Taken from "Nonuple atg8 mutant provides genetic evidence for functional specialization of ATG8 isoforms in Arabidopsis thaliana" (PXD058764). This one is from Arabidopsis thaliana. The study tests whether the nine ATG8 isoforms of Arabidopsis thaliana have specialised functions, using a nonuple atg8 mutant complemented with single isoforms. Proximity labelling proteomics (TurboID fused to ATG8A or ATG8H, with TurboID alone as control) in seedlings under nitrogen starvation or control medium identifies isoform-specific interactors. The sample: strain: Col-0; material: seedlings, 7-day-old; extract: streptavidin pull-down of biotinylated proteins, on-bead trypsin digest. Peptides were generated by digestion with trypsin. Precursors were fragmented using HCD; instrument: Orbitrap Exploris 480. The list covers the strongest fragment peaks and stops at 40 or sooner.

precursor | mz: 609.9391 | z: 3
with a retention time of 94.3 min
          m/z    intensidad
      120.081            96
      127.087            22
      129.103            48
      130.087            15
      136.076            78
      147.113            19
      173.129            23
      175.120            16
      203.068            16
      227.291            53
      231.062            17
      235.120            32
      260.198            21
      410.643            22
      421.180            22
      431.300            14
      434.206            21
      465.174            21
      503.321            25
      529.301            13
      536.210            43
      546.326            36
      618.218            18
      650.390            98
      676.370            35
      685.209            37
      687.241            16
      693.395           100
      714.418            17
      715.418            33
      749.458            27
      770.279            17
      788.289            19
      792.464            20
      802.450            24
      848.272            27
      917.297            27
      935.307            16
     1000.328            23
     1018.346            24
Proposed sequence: DDPHAC[+45.9877]YSTVFDK[+43.0058]LK [fairly high]
Modified residues: methylthio (MMTS) blocking on C6 and carbamylation on K13; Mass error: -0.7 ppm; Intensity explained: 63%; Backbone bonds with an ion: 12 of 14; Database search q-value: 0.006; Taxon: Bos taurus; Neutral mass: 1826.795 Da; Order taken from the database: P3-H4
Ion assignments: 693.395 y5, 120.081 imm(F), 136.076 imm(Y), 129.103 y1-H2O, 536.210 b5, 685.209 b6, 546.326 y4, 676.370 y5-NH3, 235.120 int PH, 917.297 b8-H2O, 848.272 b7, 1018.346 b9-H2O, 260.198 y2, 465.174 b4, 434.206 int FDK[+43.0058], 792.464 y6, 147.113 y1, 618.218 int PHAC[+45.9877]Y, 231.062 b2, 935.307 b8, 203.068 a2, 130.087 y1-NH3, 431.300 y3, 529.301 y4-NH3